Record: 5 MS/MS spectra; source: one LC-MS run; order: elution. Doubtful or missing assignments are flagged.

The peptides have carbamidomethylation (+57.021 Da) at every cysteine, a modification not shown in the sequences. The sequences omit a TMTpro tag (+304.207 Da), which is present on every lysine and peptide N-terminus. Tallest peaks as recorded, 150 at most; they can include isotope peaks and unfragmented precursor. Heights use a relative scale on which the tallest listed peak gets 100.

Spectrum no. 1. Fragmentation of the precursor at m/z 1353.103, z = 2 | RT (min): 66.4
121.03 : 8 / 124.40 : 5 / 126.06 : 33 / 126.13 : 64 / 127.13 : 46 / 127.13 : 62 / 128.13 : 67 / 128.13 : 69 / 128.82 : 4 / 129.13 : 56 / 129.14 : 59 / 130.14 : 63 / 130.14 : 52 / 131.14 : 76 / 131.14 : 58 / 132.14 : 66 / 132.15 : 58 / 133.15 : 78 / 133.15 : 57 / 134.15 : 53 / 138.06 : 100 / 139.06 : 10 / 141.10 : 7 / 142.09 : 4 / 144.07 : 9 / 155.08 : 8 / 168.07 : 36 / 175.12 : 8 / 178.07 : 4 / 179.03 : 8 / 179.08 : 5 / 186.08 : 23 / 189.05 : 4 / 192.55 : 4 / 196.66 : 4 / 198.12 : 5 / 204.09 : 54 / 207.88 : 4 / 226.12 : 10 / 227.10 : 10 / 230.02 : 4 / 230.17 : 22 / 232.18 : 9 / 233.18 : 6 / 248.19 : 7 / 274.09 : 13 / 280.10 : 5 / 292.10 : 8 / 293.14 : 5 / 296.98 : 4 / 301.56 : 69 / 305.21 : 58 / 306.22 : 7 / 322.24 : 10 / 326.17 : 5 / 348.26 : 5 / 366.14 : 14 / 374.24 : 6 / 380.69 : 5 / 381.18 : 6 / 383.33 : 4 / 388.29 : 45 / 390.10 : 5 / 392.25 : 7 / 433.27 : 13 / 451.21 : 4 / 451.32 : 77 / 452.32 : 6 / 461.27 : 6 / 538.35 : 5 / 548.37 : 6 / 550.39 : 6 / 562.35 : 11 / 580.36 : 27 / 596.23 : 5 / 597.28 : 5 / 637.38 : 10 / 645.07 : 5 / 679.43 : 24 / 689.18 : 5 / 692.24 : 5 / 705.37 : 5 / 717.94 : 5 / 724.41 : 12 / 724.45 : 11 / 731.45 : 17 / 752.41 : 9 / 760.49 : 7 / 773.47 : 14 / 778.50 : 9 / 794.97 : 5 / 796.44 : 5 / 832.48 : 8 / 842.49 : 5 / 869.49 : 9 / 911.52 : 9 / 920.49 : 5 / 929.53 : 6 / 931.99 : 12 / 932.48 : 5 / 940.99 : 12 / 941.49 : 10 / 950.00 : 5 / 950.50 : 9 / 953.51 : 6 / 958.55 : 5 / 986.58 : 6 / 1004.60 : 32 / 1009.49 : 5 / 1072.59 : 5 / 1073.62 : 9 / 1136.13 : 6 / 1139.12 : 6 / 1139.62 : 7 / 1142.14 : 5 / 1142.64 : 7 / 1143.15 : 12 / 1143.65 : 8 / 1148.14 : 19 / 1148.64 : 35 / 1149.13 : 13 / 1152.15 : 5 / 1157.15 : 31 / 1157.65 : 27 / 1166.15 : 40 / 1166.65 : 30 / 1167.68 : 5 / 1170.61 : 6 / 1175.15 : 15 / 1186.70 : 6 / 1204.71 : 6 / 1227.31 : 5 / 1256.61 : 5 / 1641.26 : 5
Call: SS[Phospho]RRS[Phospho]SS[Phospho]ELS[Phospho]PEVVEK
Reliability: 25%
Close rivals: SS[Phospho]RRSS[Phospho]S[Phospho]ELS[Phospho]PEVVEK (confidence 25%); SS[Phospho]RRS[Phospho]S[Phospho]SELS[Phospho]PEVVEK (confidence 25%); SS[Phospho]RRS[Phospho]S[Phospho]S[Phospho]ELSPEVVEK (confidence 5%)
Assignments, assuming the first:
126.13 tag reporter
127.13 tag reporter
127.13 tag reporter
128.13 tag reporter
128.13 tag reporter
129.13 tag reporter
129.14 tag reporter
130.14 tag reporter
130.14 tag reporter
131.14 tag reporter
131.14 tag reporter
132.14 tag reporter
132.15 tag reporter
133.15 tag reporter
133.15 tag reporter
134.15 tag reporter
305.21 cleaved tag
306.22 cleaved tag iso1
392.25 b1
451.32 y1
452.32 y1 iso1
461.27 b2-H3PO4
562.35 y2-H2O
580.36 y2
679.43 y3
760.49 y4-H2O
773.47 b4-H3PO4
778.50 y4
986.58 y6-H2O
1004.60 y6
1073.62 y7-H3PO4
1186.70 y8-H3PO4

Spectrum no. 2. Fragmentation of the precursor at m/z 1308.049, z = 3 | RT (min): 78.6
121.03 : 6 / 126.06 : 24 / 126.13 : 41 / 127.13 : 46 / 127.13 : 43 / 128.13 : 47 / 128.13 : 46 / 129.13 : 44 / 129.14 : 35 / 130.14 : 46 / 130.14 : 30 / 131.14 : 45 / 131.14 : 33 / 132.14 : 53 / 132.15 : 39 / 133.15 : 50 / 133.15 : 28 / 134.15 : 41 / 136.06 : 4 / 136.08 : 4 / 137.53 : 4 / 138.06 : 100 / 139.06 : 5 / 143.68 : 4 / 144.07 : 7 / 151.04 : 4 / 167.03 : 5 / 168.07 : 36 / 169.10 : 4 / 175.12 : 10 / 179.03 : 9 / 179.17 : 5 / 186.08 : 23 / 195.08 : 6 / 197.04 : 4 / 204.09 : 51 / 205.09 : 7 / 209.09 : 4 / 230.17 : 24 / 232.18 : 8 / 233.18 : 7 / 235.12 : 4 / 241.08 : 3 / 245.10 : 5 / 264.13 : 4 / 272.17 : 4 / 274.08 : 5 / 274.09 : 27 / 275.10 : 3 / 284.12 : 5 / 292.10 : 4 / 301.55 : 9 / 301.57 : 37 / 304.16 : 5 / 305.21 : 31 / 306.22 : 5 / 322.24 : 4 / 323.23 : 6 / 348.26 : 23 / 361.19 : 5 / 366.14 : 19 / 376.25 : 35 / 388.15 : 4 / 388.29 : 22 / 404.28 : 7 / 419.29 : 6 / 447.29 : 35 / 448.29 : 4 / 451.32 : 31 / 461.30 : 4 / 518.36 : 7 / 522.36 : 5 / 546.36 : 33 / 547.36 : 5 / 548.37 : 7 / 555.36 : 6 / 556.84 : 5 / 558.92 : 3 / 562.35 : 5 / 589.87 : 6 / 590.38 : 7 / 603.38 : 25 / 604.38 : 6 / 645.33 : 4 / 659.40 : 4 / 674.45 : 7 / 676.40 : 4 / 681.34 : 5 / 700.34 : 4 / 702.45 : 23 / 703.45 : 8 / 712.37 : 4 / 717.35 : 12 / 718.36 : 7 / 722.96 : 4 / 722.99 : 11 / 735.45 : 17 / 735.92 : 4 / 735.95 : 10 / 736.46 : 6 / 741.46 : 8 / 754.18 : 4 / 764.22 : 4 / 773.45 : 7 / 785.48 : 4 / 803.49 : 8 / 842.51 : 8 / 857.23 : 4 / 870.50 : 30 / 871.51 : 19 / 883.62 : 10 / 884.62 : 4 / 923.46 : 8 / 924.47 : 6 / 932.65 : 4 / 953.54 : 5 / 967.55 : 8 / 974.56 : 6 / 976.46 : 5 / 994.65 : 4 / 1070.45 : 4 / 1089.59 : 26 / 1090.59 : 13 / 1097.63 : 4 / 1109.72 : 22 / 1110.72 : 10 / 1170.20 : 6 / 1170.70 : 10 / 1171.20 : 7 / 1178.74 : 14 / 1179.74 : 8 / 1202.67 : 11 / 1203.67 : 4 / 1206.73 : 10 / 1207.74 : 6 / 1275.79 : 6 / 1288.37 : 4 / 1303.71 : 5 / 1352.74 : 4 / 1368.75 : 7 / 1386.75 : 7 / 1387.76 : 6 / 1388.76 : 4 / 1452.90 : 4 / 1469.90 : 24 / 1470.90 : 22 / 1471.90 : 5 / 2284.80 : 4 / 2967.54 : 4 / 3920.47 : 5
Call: AAVGVTGNDITT[Phospho]PPNKEPPPS[Phospho]PEKK via the M+1 peak
Reliability: 85%
Assignments:
126.13 tag reporter
127.13 tag reporter
127.13 tag reporter
128.13 tag reporter
128.13 tag reporter
129.13 tag reporter
129.14 tag reporter
130.14 tag reporter
130.14 tag reporter
131.14 tag reporter
131.14 tag reporter
132.14 tag reporter
132.15 tag reporter
133.15 tag reporter
133.15 tag reporter
134.15 tag reporter
305.21 cleaved tag
306.22 cleaved tag iso1
348.26 a1
376.25 b1
388.15 int(TGND)
419.29 a2
447.29 b2
448.29 b2 iso1
451.32 y1
518.36 a3
546.36 b3
547.36 b3 iso1
555.36 y4++
589.87 y5-H3PO4++
590.38 y5-H3PO4++ iso1
603.38 b4
604.38 b4 iso1
659.40 int(KEP)
674.45 a5
676.40 int(NKE)
702.45 b5
703.45 b5 iso1
735.45 y8-H3PO4++
735.92 y7++
735.95 y8-H3PO4++ iso1
736.46 y8-H3PO4++ iso2
741.46 int(PPNK)
773.45 int(PNKE)
785.48 b6-H2O
803.49 b6
842.51 b7-H2O
870.50 int(PPNKE)
871.51 int(PPNKE) iso1
883.62 y2
884.62 y2 iso1
923.46 int(PS[Phospho]PEK)
924.47 int(PS[Phospho]PEK) iso1
967.55 int(PPNKEP)
974.56 b8
994.65 y3-H2O
1089.59 b9
1090.59 b9 iso1
1109.72 y4
1110.72 y4 iso1
1170.20 y13-H3PO4++
1170.70 y13-H3PO4++ iso1
1171.20 y13-H3PO4++ iso2
1178.74 y5-H3PO4
1179.74 y5-H3PO4 iso1
1202.67 b10
1203.67 b10 iso1
1275.79 y6-H3PO4
1303.71 b11
1386.75 b12-H3PO4
1387.76 b12-H3PO4 iso1
1388.76 b12-H3PO4 iso2
1469.90 y8-H3PO4
1470.90 y8-H3PO4 iso1
1471.90 y8-H3PO4 iso2

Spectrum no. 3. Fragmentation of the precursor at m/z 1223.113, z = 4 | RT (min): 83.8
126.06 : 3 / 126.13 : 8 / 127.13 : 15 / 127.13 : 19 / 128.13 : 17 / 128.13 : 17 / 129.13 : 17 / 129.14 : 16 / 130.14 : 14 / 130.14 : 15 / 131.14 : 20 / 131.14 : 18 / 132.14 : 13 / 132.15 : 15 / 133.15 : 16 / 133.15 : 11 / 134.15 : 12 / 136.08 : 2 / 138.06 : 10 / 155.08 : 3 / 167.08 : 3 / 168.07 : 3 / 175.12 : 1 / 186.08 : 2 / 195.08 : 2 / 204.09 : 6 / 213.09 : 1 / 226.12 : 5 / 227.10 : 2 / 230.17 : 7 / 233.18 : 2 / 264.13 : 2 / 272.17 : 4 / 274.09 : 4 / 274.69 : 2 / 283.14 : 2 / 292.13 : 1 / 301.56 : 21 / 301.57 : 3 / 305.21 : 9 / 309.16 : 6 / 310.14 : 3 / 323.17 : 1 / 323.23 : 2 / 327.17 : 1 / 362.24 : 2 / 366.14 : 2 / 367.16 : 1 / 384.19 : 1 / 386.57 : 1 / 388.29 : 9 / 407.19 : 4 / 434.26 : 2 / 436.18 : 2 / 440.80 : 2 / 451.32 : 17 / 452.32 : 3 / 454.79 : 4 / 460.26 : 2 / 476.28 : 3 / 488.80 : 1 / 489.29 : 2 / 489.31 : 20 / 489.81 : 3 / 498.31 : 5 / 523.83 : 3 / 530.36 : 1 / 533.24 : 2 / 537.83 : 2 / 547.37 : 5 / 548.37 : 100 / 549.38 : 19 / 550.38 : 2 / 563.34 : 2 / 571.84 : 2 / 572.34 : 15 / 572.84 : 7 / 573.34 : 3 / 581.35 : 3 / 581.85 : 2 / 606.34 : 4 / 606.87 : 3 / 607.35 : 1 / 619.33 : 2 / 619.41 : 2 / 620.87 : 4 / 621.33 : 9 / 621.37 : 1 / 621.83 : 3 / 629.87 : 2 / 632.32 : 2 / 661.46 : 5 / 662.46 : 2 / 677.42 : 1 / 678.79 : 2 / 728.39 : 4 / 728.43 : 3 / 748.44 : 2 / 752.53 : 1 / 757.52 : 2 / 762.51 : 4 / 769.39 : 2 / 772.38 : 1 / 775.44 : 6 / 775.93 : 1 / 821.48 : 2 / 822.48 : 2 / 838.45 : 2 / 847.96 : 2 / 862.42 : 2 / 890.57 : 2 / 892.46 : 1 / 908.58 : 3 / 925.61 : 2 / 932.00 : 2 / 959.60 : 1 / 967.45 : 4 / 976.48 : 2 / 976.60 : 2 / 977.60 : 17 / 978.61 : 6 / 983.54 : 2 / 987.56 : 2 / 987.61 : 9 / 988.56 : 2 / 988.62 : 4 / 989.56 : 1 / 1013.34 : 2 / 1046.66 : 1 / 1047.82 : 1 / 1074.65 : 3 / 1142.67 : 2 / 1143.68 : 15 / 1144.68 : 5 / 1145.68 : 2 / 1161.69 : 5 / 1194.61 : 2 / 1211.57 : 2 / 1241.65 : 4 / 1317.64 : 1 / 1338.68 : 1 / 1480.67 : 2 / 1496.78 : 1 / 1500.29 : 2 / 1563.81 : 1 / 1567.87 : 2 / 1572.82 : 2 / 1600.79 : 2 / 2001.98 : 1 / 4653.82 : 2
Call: GNKS[Phospho]PSPPPDGSPAATPEIRVNHEPEPASGAS[Phospho]PGATIPK via the M+2 peak
Reliability: 45%
Close rivals: GNKS[Phospho]PSPPPDGS[Phospho]PAATPEIRVNHEPEPASGASPGATIPK via the M+2 peak (confidence 20%); GNKS[Phospho]PSPPPDGSPAAT[Phospho]PEIRVNHEPEPASGASPGATIPK via the M+2 peak (confidence 15%); GNKS[Phospho]PSPPPDGSPAATPEIRVNHEPEPAS[Phospho]GASPGATIPK via the M+2 peak (confidence 10%)
Assignments, assuming the first:
126.13 tag reporter
127.13 tag reporter
127.13 tag reporter
128.13 tag reporter
128.13 tag reporter
129.13 tag reporter
129.14 tag reporter
130.14 tag reporter
130.14 tag reporter
131.14 tag reporter
131.14 tag reporter
132.14 tag reporter
132.15 tag reporter
133.15 tag reporter
133.15 tag reporter
134.15 tag reporter
155.08 int(PG)
213.09 int(PD)
226.12 int(PGA)
227.10 int(PE)
274.69 y2++
305.21 cleaved tag
310.14 int(PPD)
327.17 int(SPAA)
362.24 b1
367.16 int(PPDG)
384.19 int(PASGA)
407.19 int(PPPD)
451.32 y1
452.32 y1 iso1
454.79 b3++
476.28 b2
489.31 b4-H3PO4++
489.81 b4-H3PO4++ iso1
530.36 y2-H2O
537.83 b5-H3PO4++
548.37 y2
549.38 y2 iso1
550.38 y2 iso2
581.35 b6-H3PO4++
581.85 b6-H3PO4++ iso1
621.33 b6-H2O++
621.83 b6-H2O++ iso1
629.87 b7-H3PO4++
661.46 y3
662.46 y3 iso1
762.51 y4
890.57 y6
908.58 b3
977.60 b4-H3PO4
978.61 b4-H3PO4 iso1
987.61 y7
988.62 y7 iso1
1074.65 b5-H3PO4
1161.69 b6-H3PO4
1241.65 b6-H2O
1567.87 b10-H3PO4

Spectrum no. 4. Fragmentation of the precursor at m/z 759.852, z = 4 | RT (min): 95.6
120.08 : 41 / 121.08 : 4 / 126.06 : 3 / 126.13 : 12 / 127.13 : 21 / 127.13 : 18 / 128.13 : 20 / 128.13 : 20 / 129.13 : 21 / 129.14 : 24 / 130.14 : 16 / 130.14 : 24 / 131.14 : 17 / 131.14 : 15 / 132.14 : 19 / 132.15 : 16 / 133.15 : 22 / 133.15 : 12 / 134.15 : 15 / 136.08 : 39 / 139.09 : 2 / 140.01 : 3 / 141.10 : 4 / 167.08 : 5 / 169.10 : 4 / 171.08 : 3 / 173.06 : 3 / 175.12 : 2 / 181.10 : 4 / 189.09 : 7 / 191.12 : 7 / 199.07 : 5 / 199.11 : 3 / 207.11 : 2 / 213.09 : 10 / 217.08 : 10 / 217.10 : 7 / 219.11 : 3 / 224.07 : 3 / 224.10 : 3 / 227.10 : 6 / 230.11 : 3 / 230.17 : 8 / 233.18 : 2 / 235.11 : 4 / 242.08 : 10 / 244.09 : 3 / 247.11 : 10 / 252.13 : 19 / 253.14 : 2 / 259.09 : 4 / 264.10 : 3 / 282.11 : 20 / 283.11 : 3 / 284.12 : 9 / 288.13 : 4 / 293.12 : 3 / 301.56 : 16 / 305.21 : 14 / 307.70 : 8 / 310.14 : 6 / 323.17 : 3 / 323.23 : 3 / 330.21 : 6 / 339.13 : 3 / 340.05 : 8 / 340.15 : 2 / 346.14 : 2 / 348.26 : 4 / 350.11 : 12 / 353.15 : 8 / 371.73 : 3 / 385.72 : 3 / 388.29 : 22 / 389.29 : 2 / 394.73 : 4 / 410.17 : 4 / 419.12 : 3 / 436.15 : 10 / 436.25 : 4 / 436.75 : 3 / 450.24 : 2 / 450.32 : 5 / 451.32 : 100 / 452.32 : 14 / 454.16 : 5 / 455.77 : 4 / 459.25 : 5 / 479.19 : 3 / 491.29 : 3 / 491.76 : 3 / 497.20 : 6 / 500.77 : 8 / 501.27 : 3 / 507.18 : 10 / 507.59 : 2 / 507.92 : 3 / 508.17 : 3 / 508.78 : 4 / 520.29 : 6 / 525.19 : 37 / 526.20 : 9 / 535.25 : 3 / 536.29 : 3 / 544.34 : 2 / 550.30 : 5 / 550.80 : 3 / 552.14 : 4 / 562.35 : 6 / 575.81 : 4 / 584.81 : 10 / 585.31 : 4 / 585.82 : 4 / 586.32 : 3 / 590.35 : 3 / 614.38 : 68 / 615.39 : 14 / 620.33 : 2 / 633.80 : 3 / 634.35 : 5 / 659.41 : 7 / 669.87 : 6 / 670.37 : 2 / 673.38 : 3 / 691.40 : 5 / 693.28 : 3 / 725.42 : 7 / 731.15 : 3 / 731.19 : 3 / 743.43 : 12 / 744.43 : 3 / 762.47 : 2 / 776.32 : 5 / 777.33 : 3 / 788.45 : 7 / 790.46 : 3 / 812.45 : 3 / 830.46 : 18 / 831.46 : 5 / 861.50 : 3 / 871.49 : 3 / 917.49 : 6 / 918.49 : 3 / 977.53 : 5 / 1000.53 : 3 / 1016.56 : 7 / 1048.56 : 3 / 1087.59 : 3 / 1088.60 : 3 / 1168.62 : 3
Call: M[Oxidation]GCS[Phospho]LCS[Phospho]AQKQEEQYK via the M+1 peak
Reliability: 25%
Assignments:
126.13 tag reporter
127.13 tag reporter
127.13 tag reporter
128.13 tag reporter
128.13 tag reporter
129.13 tag reporter
129.14 tag reporter
130.14 tag reporter
130.14 tag reporter
131.14 tag reporter
131.14 tag reporter
132.14 tag reporter
132.15 tag reporter
133.15 tag reporter
133.15 tag reporter
134.15 tag reporter
136.08 Imm-Y
305.21 cleaved tag
307.70 y2++
371.73 y3++
436.25 y4++
436.75 y4++ iso1
451.32 y1
452.32 y1 iso1
491.76 y5-H2O++
500.77 y5++
501.27 y5++ iso1
614.38 y2
615.39 y2 iso1
725.42 y3-NH3
871.49 y4
1000.53 y5

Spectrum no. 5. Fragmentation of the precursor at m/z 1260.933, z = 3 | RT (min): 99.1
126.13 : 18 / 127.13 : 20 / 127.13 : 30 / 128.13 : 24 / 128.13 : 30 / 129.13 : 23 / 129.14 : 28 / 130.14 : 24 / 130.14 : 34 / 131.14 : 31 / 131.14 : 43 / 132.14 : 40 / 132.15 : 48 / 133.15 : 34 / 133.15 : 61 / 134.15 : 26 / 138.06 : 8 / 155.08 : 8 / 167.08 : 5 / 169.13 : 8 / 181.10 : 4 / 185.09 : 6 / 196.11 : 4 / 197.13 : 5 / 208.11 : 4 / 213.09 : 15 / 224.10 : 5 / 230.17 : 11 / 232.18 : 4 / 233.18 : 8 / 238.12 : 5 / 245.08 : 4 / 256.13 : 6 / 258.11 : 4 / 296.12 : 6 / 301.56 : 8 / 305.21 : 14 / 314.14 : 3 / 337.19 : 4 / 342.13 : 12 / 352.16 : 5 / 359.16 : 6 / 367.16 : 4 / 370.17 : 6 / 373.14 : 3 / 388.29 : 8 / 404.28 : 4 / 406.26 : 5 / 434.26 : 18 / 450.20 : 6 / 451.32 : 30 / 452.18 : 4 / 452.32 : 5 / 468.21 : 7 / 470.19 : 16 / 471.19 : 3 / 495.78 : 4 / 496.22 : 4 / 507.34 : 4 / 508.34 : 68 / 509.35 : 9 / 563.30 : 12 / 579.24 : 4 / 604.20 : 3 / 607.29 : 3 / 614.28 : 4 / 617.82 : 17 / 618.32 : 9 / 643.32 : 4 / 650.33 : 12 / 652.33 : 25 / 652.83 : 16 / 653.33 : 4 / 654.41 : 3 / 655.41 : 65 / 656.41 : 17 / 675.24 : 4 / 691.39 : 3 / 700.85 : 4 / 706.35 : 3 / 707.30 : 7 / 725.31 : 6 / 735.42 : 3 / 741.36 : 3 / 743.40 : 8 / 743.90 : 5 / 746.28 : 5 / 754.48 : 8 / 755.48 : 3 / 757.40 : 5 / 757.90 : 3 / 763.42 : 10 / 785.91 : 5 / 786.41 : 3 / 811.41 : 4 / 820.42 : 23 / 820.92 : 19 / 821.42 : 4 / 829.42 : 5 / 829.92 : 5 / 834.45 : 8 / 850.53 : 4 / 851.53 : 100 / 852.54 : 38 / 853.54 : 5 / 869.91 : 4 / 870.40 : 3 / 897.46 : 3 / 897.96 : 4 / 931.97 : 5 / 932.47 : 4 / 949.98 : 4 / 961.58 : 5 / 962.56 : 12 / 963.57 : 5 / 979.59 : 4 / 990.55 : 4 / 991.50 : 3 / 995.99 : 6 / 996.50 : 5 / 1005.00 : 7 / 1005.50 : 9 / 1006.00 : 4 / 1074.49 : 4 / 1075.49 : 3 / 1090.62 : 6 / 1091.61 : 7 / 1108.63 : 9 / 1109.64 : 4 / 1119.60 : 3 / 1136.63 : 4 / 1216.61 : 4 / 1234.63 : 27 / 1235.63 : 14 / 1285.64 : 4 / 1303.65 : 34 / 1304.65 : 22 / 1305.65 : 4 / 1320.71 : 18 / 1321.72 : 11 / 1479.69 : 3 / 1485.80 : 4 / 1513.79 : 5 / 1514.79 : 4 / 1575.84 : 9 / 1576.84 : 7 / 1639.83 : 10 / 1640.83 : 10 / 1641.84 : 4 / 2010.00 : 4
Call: EESLAREDS[Phospho]PLGSPGS[Phospho]QPGTPDEQPVFGK via the M+1 peak
Reliability: 55%
Close rivals: EESLAREDS[Phospho]PLGSPGSQPGT[Phospho]PDEQPVFGK via the M+1 peak (confidence 30%); EESLAREDS[Phospho]PLGS[Phospho]PGSQPGTPDEQPVFGK via the M+1 peak (confidence 15%)
Assignments, assuming the first:
126.13 tag reporter
127.13 tag reporter
127.13 tag reporter
128.13 tag reporter
128.13 tag reporter
129.13 tag reporter
129.14 tag reporter
130.14 tag reporter
130.14 tag reporter
131.14 tag reporter
131.14 tag reporter
132.14 tag reporter
132.15 tag reporter
133.15 tag reporter
133.15 tag reporter
134.15 tag reporter
155.08 int(PG)
167.08 int(SP-H2O)
169.13 int(PV-CO)
185.09 int(SP)
197.13 int(PV)
213.09 int(PD)
238.12 int(PGT-H2O)
245.08 int(ED)
256.13 int(PGT)
258.11 int(EQ)
296.12 int(TPD-H2O)
305.21 cleaved tag
314.14 int(TPD)
342.13 int(PDE)
373.14 int(DEQ)
406.26 a1
434.26 b1
451.32 y1
452.32 y1 iso1
468.21 int(PGTPD)
470.19 int(PDEQ)
471.19 int(PDEQ) iso1
495.78 b6++
508.34 y2
509.35 y2 iso1
563.30 b2
617.82 b8++
618.32 b8++ iso1
650.33 b3
652.33 b9-H3PO4++
652.83 b9-H3PO4++ iso1
653.33 b9-H3PO4++ iso2
655.41 y3
656.41 y3 iso1
700.85 b10-H3PO4++
735.42 a4
754.48 y4
755.48 y4 iso1
757.40 b11-H3PO4++
757.90 b11-H3PO4++ iso1
763.42 b4
785.91 b12-H3PO4++
786.41 b12-H3PO4++ iso1
829.42 b13-H3PO4++
829.92 b13-H3PO4++ iso1
834.45 b5
851.53 y5
852.54 y5 iso1
853.54 y5 iso2
962.56 y6-NH3
963.57 y6-NH3 iso1
979.59 y6
990.55 b6
1090.62 y7-H2O
1091.61 y7-NH3
1108.63 y7
1109.64 y7 iso1
1119.60 b7
1216.61 b8-H2O
1234.63 b8
1235.63 b8 iso1
1303.65 b9-H3PO4
1304.65 b9-H3PO4 iso1
1305.65 b9-H3PO4 iso2
1320.71 y9
1321.72 y9 iso1
1513.79 b11-H3PO4
1514.79 b11-H3PO4 iso1
1575.84 y12
1576.84 y12 iso1

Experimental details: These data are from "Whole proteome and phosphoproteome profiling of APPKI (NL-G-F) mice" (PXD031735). Origin (species): Mus musculus. Sample details: material: brain. The enzyme used for digestion was trypsin. The mass spectrometer used was Q Exactive HF, with HCD as the fragmentation method.